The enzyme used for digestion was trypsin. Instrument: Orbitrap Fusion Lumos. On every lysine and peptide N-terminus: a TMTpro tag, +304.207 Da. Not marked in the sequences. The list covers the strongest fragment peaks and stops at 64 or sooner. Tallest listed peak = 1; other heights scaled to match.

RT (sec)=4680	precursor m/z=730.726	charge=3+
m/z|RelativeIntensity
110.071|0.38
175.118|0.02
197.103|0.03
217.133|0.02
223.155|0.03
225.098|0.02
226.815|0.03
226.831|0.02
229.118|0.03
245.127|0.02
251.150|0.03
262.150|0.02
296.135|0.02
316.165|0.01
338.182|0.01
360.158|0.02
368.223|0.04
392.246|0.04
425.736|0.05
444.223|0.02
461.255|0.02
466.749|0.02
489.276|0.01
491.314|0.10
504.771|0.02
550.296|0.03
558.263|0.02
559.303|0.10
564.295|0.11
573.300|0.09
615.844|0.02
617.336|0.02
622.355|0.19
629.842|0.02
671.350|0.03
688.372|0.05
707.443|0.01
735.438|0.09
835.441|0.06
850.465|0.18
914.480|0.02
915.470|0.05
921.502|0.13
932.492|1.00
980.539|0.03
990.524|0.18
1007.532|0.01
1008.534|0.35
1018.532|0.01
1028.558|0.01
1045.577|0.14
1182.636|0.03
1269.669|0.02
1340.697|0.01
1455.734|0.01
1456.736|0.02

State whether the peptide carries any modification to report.
Nope.

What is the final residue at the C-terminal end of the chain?
R, that is, arginine.

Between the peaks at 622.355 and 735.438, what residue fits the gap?
A difference of 113.083 is observed; it matches leucine or isoleucine (L/I), residue mass 113.084.

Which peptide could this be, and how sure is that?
{"SVMIDASHLPFAQNISR": "99%"}

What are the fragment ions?
imm. H 110.07; y1 175.12; int(SH-CO) 197.10; int(HL-CO) 223.16; int(SH) 225.10; int(ID) 229.12; y2-NH3 245.13; int(HL) 251.15; y2 262.15; int(ASH) 296.14; int(PFA) 316.17; int(SHL) 338.18; int(MID) 360.16; b1 392.25; int(PFAQ) 444.22; y8²⁺ 466.75; y4 489.28; b2 491.31; int(PFAQN) 558.26; b8-H2O²⁺ 564.30; b8²⁺ 573.30; y5 617.34; b3 622.36; b9²⁺ 629.84; y6-NH3 671.35; y6 688.37; a4 707.44; b4 735.44; y7 835.44; b5 850.47; y8-H2O 914.48; y8-NH3 915.47; b6 921.50; y8 932.49; a7 980.54; b7-H2O 990.52; b7 1008.53; y9-NH3 1028.56; y9 1045.58; y10 1182.64; y11 1269.67; y12 1340.70; y13 1455.73; y13 13C 1456.74

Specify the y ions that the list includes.
y1, y2, y4, y5, y6, y7, y8, y9, y10, y11, y12 and y13.